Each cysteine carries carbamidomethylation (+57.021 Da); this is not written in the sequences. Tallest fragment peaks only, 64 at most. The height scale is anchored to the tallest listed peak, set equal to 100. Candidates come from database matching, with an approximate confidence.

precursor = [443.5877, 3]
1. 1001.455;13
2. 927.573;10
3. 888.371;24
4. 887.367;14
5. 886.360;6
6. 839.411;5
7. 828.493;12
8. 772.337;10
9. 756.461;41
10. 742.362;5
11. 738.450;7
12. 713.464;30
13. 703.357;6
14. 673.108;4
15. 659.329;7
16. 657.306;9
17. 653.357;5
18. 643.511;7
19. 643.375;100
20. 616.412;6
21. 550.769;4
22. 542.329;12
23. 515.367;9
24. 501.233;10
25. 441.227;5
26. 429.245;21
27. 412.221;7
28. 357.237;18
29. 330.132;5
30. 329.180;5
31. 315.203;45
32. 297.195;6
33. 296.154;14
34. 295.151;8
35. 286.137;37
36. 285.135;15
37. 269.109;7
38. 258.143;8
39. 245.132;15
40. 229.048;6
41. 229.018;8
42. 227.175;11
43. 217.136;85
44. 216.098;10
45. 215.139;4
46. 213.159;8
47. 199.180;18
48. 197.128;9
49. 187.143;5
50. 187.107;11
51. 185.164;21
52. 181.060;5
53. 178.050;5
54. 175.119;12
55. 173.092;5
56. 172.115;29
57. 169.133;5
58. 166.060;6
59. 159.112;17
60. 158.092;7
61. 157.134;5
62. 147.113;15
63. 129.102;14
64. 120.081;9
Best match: SQSVVDPTVLKR (0.90)
Theoretical neutral mass: 1327.7460 Da
Precursor mass error: -3.5 ppm
Protein match: Clavesin-2 (CLVS2, Q5SYC1)
Protein positions: 300-311
Taxon: Homo sapiens
Residues the ladder does not order: S1-Q2, S3-V5, V9-K11
Peak labels:
ion	m/z
y1	175.119
y4	515.367
y5	616.412
y6	713.464
y6^2	357.237
y7	828.493
b2	216.098
y1-NH3	158.092
Likely interfering peptide: MLTINPAK/2 at m/z 444.26, with y1 147.113, b2 245.132, y3 315.203, y4 429.245, y5 542.329, y6 643.375, y7 756.461

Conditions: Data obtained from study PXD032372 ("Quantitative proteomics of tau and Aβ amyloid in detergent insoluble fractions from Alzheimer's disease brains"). Origin (species): Homo sapiens. Sample conditions: material: frontal cortex; clinical group: Alzheimer's disease. Proteolysis: trypsin. The fragmentation method was HCD, and the measurements were made on Orbitrap Eclipse.